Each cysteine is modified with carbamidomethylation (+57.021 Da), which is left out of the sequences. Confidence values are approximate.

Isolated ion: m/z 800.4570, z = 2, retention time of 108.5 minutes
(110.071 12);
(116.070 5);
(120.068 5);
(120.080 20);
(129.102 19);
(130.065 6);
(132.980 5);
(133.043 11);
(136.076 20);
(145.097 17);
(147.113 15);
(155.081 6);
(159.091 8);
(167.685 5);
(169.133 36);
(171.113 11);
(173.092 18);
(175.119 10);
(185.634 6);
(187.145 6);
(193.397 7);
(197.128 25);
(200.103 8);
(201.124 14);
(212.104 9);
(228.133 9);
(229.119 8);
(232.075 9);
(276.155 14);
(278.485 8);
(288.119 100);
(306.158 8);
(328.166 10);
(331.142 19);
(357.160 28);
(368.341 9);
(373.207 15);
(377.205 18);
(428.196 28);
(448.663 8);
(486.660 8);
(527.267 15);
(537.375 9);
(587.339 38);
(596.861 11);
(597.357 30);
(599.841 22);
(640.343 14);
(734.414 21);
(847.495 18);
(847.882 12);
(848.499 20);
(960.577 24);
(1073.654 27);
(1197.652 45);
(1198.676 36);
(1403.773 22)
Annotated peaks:
* 147.113 = y1
* 276.155 = y2
* 377.205 = y3
* 587.339 = y5
* 734.414 = y6
* 847.495 = y7
* 960.577 = y8
* 1073.654 = y9
* 1403.773 = y12
* 197.128 = b2
* 357.160 = b3
* 428.196 = b4
* 527.267 = b5
* 640.343 = b6
* 129.102 = y1-H2O
* 848.499 = b8-H2O
* 169.133 = a2
* 331.142 = internal-VCA
* 120.080 = immonium F
* 133.043 = immonium C(cam)
Best hit: PVCAVLLLFPITEK (99%)
PTMs: only the fixed ones; Theoretical neutral mass: 1598.9106 Da; Intensity explained: 44%; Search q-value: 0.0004; Observed mass: 1598.899 Da; Stretches of unproven order: P1-V2, P10-I11

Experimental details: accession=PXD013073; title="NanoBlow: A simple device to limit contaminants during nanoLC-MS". Species: Mus musculus. Sample conditions: material: brain tryptic digest; dose: 100 ng peptide injected. Peptides were produced with trypsin as the protease. For these measurements the instrument was Q Exactive and fragmentation was done by HCD.